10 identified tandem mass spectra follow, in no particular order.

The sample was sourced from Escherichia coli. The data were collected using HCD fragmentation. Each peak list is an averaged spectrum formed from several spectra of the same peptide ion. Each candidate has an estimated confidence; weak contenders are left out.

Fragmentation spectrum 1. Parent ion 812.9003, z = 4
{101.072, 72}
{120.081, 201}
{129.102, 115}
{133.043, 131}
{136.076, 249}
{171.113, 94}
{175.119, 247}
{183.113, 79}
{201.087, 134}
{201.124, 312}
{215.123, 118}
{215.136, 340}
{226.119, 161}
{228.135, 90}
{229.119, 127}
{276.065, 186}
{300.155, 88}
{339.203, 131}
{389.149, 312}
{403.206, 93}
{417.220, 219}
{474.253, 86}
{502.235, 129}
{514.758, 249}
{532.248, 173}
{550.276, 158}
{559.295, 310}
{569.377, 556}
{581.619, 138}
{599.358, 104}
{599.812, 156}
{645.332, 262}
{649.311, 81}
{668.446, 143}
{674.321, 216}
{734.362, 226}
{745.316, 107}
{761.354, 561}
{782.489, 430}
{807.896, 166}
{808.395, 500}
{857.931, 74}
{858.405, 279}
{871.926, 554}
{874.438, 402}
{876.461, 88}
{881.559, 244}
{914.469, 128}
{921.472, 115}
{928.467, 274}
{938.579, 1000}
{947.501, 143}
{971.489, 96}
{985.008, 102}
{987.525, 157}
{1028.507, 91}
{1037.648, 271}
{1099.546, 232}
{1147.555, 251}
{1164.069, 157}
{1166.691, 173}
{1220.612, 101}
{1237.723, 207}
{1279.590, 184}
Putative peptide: RFPLHEMRDDVAFQIIN(+0.98)DELYLDGNAR
Est. probability: 99%
Residues whose order the peaks leave open: R1-D10, V11-A12, N17-E19, G24-A26
Peak labels:
  101.072 imm(Q)
  120.081 imm(F)
  136.076 imm(Y)
  175.119 y1
  417.220 y4
  532.248 y5
  581.619 b14(3+)
  645.332 y6
  649.311 b10(2+)
  734.362 b12(2+)
  807.896 b13(2+)
  808.395 y7
  871.926 b14(2+)
  921.472 y8
  928.467 b15(2+)
  985.008 b16(2+)
  1279.590 b10-18

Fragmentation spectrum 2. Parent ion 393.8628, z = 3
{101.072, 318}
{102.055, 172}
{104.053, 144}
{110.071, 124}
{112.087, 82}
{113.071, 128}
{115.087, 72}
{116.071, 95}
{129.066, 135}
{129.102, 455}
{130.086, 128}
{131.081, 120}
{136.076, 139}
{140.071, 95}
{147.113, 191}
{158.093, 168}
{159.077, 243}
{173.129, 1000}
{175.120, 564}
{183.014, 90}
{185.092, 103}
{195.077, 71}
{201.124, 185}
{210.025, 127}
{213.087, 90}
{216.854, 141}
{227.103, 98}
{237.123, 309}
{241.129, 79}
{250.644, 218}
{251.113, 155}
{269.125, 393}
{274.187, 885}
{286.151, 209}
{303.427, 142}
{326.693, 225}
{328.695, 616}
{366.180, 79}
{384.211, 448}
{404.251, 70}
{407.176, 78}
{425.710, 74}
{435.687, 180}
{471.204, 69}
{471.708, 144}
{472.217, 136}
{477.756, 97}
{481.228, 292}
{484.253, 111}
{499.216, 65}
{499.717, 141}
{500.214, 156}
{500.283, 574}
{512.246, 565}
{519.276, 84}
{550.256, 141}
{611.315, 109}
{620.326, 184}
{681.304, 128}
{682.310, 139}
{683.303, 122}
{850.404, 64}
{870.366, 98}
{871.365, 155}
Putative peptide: SLETETDEKK
Est. probability: 99%
Residues whose order the peaks leave open: S1-L2, T4-E5, E8-K9
Peak labels:
  102.055 imm(E)
  129.102 y1-18
  130.086 y1-17
  147.113 y1
  173.129 a2
  201.124 b2
  366.180 y6-18(2+)
  404.251 y3
  425.710 y7(2+)
  481.228 y8-18(2+)
  519.276 y4
  620.326 y5
  850.404 y7

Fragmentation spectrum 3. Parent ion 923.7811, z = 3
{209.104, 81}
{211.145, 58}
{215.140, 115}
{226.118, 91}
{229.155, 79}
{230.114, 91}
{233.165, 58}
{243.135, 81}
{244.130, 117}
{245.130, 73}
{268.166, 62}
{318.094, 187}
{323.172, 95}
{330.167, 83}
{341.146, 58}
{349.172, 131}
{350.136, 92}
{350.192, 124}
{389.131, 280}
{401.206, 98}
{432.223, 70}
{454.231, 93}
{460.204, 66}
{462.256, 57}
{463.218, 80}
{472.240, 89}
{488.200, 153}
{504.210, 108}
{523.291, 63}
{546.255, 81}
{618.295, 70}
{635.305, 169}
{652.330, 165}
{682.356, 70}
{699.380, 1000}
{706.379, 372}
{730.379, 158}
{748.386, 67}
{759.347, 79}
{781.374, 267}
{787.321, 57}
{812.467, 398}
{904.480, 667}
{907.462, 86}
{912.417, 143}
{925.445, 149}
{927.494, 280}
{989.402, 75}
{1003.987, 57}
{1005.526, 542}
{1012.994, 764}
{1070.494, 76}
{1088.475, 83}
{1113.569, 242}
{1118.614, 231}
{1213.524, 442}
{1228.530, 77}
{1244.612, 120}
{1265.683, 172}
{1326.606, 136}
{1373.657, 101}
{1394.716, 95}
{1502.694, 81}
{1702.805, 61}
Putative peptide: SDDAVGGNAM(+15.99)AVASLEFITPTPFISDK
Est. probability: 90%
Protein match: Outer membrane protein assembly factor BamA (bamA, P0A940)
Residues whose order the peaks leave open: S1-D3, G6-A9, M10-L15, P20-T21, P22-F23, S25-K27
Peak labels:
  244.130 y2-18
  318.094 b3
  330.167 SLE internal
  349.172 y3
  389.131 b4
  401.206 ASLE internal
  460.204 a5
  462.256 y4
  463.218 FISD internal
  488.200 b5
  706.379 y6
  787.321 b9
  904.480 y8
  1005.526 y9
  1118.614 y10
  1265.683 y11
  1394.716 y12

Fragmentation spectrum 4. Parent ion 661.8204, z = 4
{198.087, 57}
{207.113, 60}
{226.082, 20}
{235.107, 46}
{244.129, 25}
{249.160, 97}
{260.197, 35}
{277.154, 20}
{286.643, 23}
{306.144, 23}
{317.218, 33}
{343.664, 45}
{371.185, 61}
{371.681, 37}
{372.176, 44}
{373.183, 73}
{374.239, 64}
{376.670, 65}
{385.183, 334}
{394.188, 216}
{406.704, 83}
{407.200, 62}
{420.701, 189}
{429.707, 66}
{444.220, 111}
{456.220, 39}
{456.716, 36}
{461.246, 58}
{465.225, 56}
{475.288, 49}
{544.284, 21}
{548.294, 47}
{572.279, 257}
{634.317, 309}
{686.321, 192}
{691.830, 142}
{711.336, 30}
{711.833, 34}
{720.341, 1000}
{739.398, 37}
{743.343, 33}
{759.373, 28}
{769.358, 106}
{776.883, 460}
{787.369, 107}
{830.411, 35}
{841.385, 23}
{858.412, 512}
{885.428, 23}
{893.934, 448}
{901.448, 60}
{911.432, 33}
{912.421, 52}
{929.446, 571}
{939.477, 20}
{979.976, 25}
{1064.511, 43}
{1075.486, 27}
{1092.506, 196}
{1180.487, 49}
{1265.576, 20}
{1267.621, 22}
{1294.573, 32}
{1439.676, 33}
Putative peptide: RTDAQNTAAYIGN(+0.98)GDRAETYTGGLK
Est. probability: 99%
Protein match: Outer membrane porin C (ompC, P06996)
Residues whose order the peaks leave open: R1-D3, G14-D15, A17-E18, T19-Y20, L24-K25
Peak labels:
  207.113 AY-28 internal
  235.107 AY internal
  244.129 TAA internal
  249.160 YI-28 internal
  260.197 y2
  277.154 YI internal
  286.643 b5(2+)
  306.144 AAY internal
  317.218 y3
  343.664 b6(2+)
  373.183 b3
  374.239 y4
  385.183 b7-18(2+)
  394.188 b7(2+)
  420.701 b8-18(2+)
  429.707 b8(2+)
  444.220 b4
  456.220 b9-18(2+)
  456.716 b9-17(2+)
  465.225 b9(2+)
  475.288 y5
  544.284 a5
  548.294 y10(2+)
  572.279 b5
  634.317 y12(2+)
  686.321 b6
  691.830 y13(2+)
  711.336 y14-18(2+)
  711.833 y14-17(2+)
  720.341 y14(2+)
  739.398 y7
  759.373 a7
  769.358 b7-18
  776.883 y15(2+)
  787.369 b7
  830.411 a8
  841.385 b8-17
  858.412 b8
  885.428 y17-17(2+)
  893.934 y17(2+)
  901.448 a9
  911.432 b9-18
  912.421 b9-17
  929.446 b9
  939.477 y9
  979.976 y19(2+)
  1064.511 a10
  1075.486 b10-17
  1092.506 b10
  1267.621 y12
  1439.676 y14

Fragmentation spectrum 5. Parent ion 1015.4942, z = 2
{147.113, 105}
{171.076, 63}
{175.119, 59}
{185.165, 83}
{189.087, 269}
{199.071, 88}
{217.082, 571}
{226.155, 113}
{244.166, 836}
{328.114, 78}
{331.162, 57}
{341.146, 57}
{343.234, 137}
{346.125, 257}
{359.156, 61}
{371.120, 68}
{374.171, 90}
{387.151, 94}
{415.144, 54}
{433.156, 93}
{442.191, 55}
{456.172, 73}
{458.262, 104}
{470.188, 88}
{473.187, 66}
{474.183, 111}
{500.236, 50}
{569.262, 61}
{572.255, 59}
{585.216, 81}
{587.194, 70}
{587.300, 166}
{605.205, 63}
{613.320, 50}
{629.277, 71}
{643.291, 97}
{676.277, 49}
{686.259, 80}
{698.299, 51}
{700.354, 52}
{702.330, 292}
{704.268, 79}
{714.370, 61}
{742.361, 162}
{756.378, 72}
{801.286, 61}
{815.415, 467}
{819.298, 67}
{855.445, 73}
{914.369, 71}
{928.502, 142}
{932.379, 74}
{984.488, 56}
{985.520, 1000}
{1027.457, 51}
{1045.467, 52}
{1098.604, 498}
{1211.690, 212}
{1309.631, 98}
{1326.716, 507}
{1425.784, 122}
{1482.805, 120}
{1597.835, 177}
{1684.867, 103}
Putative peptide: SEESN(+0.98)GVDLLGIIDEDVPK
Est. probability: 99%
Protein match: Imidazole glycerol phosphate synthase subunit HisH (hisH, P60595)
Residues whose order the peaks leave open: S1-E2
Peak labels:
  147.113 y1
  189.087 a2
  199.071 b2-18
  217.082 b2
  226.155 y2-18
  244.166 y2
  328.114 b3-18
  343.234 y3
  346.125 b3
  359.156 SN(+0.98)GV internal
  387.151 N(+0.98)GVD internal
  415.144 b4-18
  433.156 b4
  458.262 y4
  473.187 IDED internal
  587.194 b6-18
  587.300 y5
  605.205 b6
  676.277 a7
  686.259 b7-18
  702.330 y6
  704.268 b7
  801.286 b8-18
  815.415 y7
  819.298 b8
  914.369 b9-18
  928.502 y8
  932.379 b9
  985.520 y9
  1027.457 b10-18
  1045.467 b10
  1098.604 y10
  1211.690 y11
  1326.716 y12
  1425.784 y13
  1482.805 y14
  1597.835 y15
  1684.867 y16

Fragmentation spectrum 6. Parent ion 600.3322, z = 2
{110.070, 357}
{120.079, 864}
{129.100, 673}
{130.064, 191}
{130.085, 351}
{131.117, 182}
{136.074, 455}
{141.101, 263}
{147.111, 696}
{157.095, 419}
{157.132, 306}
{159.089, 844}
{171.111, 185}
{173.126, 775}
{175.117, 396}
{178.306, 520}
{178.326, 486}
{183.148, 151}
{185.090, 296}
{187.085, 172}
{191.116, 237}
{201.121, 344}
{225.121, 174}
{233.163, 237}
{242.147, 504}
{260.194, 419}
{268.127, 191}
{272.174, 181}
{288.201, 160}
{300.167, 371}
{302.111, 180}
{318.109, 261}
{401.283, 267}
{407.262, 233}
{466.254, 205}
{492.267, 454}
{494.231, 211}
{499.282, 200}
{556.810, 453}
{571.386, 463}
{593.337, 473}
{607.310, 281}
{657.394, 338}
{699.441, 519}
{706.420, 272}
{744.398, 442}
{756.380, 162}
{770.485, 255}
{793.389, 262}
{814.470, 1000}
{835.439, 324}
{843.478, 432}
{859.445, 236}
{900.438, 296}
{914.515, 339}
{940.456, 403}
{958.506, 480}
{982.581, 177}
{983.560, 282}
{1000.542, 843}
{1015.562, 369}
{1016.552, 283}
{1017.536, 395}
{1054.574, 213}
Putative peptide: SPTAHIWFLK
Est. probability: 99%
Protein match: DNA-directed RNA polymerase subunit beta' (rpoC, P0A8T7)
Residues whose order the peaks leave open: none
Peak labels:
  110.070 imm(H)
  120.079 imm(F)
  129.100 y1-18
  130.085 y1-17
  147.111 y1
  157.095 a2
  159.089 imm(W)
  185.090 b2
  260.194 y2
  268.127 b3-18
  407.262 y3
  494.231 b5
  499.282 y8-18(2+)
  556.810 y9(2+)
  593.337 y4
  607.310 b6
  706.420 y5
  793.389 b7
  843.478 y6
  914.515 y7
  940.456 b8
  1015.562 y8
  1016.552 y8 13C

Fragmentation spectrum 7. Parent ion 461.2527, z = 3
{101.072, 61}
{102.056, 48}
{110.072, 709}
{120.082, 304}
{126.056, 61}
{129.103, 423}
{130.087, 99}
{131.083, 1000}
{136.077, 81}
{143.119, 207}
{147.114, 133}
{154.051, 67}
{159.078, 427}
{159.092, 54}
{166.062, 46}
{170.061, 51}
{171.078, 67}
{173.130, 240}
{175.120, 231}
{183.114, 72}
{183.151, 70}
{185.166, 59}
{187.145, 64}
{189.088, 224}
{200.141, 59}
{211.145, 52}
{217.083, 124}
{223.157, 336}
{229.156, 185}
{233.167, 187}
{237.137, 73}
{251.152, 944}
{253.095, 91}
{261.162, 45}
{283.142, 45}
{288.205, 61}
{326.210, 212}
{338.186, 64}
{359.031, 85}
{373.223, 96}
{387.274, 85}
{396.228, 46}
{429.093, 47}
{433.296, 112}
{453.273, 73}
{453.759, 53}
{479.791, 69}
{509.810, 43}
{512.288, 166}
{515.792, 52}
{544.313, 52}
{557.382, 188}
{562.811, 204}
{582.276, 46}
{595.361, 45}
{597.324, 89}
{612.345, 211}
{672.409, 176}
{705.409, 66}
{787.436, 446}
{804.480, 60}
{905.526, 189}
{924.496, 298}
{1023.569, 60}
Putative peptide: SAVTVHDDGLVLR
Est. probability: 99%
Residues whose order the peaks leave open: S1-A2, G9-L10
Peak labels:
  110.072 imm(H)
  131.083 a2
  159.078 b2
  175.120 y1
  237.137 VH internal
  253.095 HD internal
  288.205 y2
  338.186 TVH internal
  387.274 y3
  512.288 y9(2+)
  557.382 y5
  562.811 y10(2+)
  612.345 y11(2+)
  672.409 y6
  787.436 y7
  924.496 y8
  1023.569 y9

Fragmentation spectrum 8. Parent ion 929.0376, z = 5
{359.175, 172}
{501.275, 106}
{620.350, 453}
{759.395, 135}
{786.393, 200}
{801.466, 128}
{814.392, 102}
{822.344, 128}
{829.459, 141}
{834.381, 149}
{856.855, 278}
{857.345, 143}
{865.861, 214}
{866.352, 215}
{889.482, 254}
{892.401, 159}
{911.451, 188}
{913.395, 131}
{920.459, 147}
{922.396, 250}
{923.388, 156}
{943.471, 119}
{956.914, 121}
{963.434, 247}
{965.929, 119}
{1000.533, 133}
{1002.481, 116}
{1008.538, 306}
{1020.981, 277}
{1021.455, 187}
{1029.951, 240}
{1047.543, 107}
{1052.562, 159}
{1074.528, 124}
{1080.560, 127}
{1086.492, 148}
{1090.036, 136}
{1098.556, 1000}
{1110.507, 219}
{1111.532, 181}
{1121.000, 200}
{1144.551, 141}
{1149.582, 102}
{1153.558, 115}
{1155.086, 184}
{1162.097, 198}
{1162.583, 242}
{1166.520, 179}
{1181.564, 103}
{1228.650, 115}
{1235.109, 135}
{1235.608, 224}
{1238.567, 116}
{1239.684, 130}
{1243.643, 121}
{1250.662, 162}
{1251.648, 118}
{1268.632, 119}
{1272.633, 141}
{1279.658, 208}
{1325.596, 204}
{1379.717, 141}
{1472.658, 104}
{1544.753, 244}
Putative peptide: RIQSGGC(+57.02)AIHC(+57.02)QDC(+57.02)SISQLC(+57.02)IPFTLN(+0.98)EHELDQLDNIIER
Est. probability: 90%
Protein match: Fumarate and nitrate reduction regulatory protein (fnr, P0A9E5)
Residues whose order the peaks leave open: R1-I9, C11-C14, I21-E29, L30-D31, Q32-L33, D34-R39
Peak labels:
  759.395 y6
  822.344 b14(2+)
  856.855 b15-18(2+)
  857.345 b15-17(2+)
  865.861 b15(2+)
  866.352 b15(2+) 13C
  913.395 b16-18(2+)
  922.396 b16(2+)
  943.471 b9
  956.914 b17-18(2+)
  965.929 b17(2+)
  1000.533 y8
  1020.981 b18-18(2+)
  1021.455 b18-17(2+)
  1029.951 b18(2+)
  1080.560 b10
  1086.492 b19(2+)
  1090.036 y18-18(2+)
  1098.556 y9-17
  1166.520 b20(2+)
  1228.650 y10
  1235.608 y20(2+)

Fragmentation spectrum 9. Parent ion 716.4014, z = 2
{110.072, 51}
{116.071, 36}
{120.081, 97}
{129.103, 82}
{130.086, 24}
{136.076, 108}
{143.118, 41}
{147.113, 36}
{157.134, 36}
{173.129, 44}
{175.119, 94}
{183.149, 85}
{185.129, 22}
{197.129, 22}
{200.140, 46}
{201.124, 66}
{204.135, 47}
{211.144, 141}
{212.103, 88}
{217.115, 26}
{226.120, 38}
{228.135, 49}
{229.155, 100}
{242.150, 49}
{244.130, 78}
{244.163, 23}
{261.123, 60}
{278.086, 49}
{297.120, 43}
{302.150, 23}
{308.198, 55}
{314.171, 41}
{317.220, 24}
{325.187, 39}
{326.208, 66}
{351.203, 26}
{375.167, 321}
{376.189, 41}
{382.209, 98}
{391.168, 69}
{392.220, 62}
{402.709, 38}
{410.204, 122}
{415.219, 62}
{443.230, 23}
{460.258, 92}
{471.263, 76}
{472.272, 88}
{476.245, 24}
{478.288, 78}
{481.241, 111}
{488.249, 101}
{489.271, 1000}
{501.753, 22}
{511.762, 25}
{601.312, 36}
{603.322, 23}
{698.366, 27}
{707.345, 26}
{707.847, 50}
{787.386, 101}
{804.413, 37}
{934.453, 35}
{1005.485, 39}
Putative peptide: SLVEAHDHLLLGK
Est. probability: 90%
Protein match: ATP-dependent RNA helicase SrmB (srmB, P21507)
Residues whose order the peaks leave open: S1-L2, V3-L9
Peak labels:
  110.072 imm(H)
  129.103 y1-18
  130.086 y1-17
  147.113 y1
  173.129 a2
  201.124 b2
  204.135 y2
  317.220 y3
  501.753 b9(2+)

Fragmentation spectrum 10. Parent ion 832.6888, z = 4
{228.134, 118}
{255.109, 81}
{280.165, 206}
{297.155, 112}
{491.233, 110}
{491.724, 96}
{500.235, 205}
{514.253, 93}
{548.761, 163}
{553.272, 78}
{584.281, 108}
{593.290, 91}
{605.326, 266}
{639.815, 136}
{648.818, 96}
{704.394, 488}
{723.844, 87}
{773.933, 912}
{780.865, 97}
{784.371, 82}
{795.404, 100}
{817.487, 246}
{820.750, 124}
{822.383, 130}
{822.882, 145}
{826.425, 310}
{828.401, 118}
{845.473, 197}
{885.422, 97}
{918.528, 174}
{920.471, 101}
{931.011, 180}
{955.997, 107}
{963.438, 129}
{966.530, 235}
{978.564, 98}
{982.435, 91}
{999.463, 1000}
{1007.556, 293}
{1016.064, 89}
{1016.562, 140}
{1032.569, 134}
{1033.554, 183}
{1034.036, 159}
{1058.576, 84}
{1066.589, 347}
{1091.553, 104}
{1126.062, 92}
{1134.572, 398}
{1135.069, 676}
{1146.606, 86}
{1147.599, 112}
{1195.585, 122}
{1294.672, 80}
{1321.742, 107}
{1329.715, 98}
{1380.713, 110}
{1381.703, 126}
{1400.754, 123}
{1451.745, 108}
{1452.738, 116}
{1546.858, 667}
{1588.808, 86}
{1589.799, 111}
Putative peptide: SQTVHFQGNPVTVAN(+0.98)SIPQAGSKAQTFTLVAK
Est. probability: 90%
Protein match: Thiol peroxidase (tpx, P0A862)
Residues whose order the peaks leave open: S1-H5, F6-Q7, V13-I17, P18-Q19, A20-K23, A24-K32
Peak labels:
  297.155 PQA internal
  491.233 b9-18(2+)
  491.724 b9-17(2+)
  500.235 b9(2+)
  548.761 b10(2+)
  553.272 b5
  639.815 b12-18(2+)
  648.818 b12(2+)
  773.933 y15(2+)
  828.401 b7
  885.422 b8
  978.564 y9
  982.435 b9-17
  999.463 b9
  1007.556 y20-18(2+)
  1016.562 y20(2+)
  1058.576 y21-17(2+)
  1195.585 b11
  1321.742 y13
  1546.858 y15